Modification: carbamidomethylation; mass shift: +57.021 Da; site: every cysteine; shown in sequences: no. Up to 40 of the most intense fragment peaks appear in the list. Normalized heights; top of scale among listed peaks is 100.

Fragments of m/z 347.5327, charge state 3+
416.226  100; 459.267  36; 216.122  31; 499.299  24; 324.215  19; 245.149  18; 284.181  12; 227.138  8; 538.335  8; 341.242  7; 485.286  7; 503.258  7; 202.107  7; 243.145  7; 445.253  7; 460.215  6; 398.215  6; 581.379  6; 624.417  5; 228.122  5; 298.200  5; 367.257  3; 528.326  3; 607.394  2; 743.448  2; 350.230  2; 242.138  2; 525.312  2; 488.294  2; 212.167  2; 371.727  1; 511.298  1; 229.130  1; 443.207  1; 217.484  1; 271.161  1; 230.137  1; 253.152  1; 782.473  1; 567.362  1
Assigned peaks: y_5 2+ at 243.145, b_4 at 459.267, y_5 at 485.286
Peptide call: MTLLPPGVGR
Confidence: low, 60%
Alternative assignments: none in contention
Measured neutral mass: 1039.576 Da

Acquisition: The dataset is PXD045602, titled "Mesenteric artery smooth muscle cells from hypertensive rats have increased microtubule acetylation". Biological source: Rattus norvegicus. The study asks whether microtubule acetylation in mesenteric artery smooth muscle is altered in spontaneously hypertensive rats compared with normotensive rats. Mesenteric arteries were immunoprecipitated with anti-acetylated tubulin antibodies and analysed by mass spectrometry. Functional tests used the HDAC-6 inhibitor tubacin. Experimental condition: material: mesenteric artery; extract: anti-acetylated tubulin immunoprecipitation, trypsin and Glu-C digest. The proteins were cleaved with trypsin. Instrument | timsTOF Pro. Note that fragments of known charge are reported as if singly charged.